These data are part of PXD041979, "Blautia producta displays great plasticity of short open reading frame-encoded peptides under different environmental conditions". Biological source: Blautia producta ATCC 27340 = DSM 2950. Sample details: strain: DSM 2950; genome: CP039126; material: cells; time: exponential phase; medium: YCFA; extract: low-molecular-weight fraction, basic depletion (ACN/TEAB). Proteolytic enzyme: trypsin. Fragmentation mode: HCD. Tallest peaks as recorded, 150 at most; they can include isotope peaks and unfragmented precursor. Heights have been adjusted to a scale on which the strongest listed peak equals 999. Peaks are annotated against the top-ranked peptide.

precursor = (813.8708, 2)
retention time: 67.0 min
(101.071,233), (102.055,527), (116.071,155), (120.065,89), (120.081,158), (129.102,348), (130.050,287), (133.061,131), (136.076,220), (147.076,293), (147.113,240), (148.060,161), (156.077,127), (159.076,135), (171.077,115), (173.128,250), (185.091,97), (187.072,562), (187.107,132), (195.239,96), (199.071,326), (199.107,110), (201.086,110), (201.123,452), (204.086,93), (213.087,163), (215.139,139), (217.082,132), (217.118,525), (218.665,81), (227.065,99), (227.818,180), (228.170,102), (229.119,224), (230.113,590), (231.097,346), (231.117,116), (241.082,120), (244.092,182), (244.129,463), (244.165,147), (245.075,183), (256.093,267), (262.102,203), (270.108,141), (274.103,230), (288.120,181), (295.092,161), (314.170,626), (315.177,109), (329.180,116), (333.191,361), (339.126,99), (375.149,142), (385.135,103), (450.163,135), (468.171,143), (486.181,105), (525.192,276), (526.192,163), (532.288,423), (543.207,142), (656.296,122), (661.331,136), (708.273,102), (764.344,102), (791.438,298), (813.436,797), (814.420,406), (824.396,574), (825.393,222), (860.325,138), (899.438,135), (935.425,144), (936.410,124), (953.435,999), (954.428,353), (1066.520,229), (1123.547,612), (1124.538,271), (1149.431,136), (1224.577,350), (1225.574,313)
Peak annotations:
* 101.071 = Imm-Q
* 102.055 = a1
* 129.102 = y1-H2O
* 136.076 = Imm-Y
* 147.113 = y1
* 199.071 = b2-H2O
* 217.082 = b2
* 256.093 = b3-H2O
* 270.108 = int(GET-H2O)
* 274.103 = b3
* 288.120 = int(GET)
* 333.191 = y2
* 375.149 = int(SGET)
* 385.135 = b4-H2O
* 486.181 = b5-H2O
* 532.288 = y4
* 543.207 = b6-H2O
* 656.296 = b7-H2O
* 661.331 = y5
* 824.396 = y6
* 825.393 = y6 iso1
* 935.425 = y7-H2O
* 936.410 = y7-NH3
* 953.435 = y7
* 1066.520 = y8
* 1123.547 = y9
Proposed peptide: ESGETGIEYEAQWK, 99%
Modified residues: none
Monoisotopic mass: 1625.7209 Da
Error: +3.8 ppm
Share of listed intensity explained: 37%
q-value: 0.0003
Species: Blautia producta
Neutral mass: 1625.727 Da